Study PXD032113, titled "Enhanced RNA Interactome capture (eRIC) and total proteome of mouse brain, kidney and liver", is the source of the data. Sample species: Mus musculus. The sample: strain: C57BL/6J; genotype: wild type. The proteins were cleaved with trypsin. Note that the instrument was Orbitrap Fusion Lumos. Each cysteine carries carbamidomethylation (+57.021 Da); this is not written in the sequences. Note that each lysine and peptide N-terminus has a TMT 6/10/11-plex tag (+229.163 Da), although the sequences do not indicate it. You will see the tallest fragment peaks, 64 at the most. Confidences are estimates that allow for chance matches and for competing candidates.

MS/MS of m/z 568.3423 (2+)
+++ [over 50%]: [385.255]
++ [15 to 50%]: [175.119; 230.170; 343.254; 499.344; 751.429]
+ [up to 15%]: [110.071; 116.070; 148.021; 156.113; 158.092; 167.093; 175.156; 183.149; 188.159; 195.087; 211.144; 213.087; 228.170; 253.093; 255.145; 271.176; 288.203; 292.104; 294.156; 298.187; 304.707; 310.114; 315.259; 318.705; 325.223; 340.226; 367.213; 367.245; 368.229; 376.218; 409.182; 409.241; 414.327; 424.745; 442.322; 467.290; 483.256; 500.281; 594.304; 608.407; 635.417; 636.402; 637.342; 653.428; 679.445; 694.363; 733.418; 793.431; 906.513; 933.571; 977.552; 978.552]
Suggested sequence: LVGHDPLR
Match confidence: confident
Modified residues: only the fixed ones
Formula: C48[13C]4H87N14[15N]O13
Precursor mass error: -1.0 ppm
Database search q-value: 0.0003
Organism: Mus musculus
Observed mass: 1134.670 Da
Order not shown by the fragments: none
Peak labels: y3 (385.255) | b5 (751.429) | y1 (175.119) | intact tag (230.170) | b1 (343.254) | b3 (499.344) | y3-NH3 (368.229) | b2 (442.322) | b5++ (376.218) | a1 (315.259) | internal-PL-CO (183.149) | internal-GHD (310.114) | b4 (636.402) | a4 (608.407) | internal-VGHD (409.182) | y7 (793.431) | internal-PL (211.144) | y2-NH3 (271.176) | y3-H2O (367.245) | a2 (414.327) | imm(H) (110.071) | y1-NH3 (158.092) | internal-HD (253.093) | y6 (694.363) | b4++ (318.705) | b6++ (424.745) | b5-H2O++ (367.213) | y2 (288.203) | y4-NH3 (483.256) | internal-VGH (294.156) | internal-GH (195.087) | b5-H2O (733.418) | internal-DP (213.087) | y4 (500.281) | y5 (637.342) | internal-GH-CO (167.093)